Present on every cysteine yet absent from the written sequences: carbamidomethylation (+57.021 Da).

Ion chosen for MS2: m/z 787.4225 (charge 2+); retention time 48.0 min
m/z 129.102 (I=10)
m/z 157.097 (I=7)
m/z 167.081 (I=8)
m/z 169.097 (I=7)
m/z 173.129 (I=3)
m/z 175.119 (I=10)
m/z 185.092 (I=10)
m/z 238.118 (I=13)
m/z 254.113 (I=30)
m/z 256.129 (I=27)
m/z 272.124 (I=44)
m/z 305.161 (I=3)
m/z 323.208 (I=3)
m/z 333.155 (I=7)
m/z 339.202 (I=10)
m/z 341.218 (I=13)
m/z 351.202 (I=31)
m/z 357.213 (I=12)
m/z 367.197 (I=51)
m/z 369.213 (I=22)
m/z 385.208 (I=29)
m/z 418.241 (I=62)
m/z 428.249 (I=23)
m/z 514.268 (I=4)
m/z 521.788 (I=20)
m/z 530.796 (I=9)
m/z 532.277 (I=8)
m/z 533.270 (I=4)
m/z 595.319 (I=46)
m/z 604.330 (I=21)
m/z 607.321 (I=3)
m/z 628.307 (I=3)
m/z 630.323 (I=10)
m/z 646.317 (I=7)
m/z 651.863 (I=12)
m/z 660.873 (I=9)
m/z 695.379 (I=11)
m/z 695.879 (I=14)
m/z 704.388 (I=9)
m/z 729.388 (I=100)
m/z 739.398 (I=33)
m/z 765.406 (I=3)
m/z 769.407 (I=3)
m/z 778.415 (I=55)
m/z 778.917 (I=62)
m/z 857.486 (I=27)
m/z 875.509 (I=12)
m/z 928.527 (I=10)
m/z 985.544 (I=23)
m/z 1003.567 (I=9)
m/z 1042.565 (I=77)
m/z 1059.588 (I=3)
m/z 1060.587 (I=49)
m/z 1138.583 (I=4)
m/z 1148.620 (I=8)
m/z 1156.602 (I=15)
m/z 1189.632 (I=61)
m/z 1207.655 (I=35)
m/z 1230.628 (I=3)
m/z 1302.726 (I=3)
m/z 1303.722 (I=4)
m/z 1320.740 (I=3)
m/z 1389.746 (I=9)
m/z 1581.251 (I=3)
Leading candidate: (ac)-AASIFGGAKPVDTAAR
Chance of being right: 0.99
Other candidates: none
Mods: acetylation on the N-terminus; Chemical formula: C69H112N20O22; Theoretical neutral mass: 1572.8260 Da; Intensity explained: 68%; Backbone bonds with an ion: 11 of 15; Source protein: Eukaryotic translation initiation factor 4B (EIF4B, P23588); Position in protein: 357-372; Species: Homo sapiens; Residues whose order the peaks leave open: A1-A2, P10-V11, T13-A15
Matched peaks:
157.10 → a2
167.08 → b2-H2O
175.12 → y1
185.09 → b2
254.11 → b3-H2O
272.12 → b3
333.16 → internal FGGA
357.21 → a4
367.20 → b4-H2O
385.21 → b4
418.24 → y4
514.27 → b5-H2O
521.79 → y11²⁺
532.28 → b5
533.27 → y5
595.32 → y12²⁺
628.31 → b7-H2O
646.32 → b7
651.86 → y13²⁺
695.38 → y14²⁺
695.88 → y14²⁺ iso1
729.39 → y7
778.42 → precursor-H2O²⁺
778.92 → precursor-H2O²⁺ iso1
857.49 → y8
928.53 → y9
985.54 → y10
1042.57 → y11
1138.58 → b12-H2O
1156.60 → b12
1189.63 → y12
1302.73 → y13
1303.72 → y13 iso1
1389.75 → y14

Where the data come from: Sample: Homo sapiens. The sample: strain: A549; material: cells; treatment: TNF-alpha; extract: FLAG-TNF receptor complex pull-down, in-gel digestion; method: SILAC labelling; fraction: 4. Proteolysis was carried out with trypsin. Fragmentation type: HCD.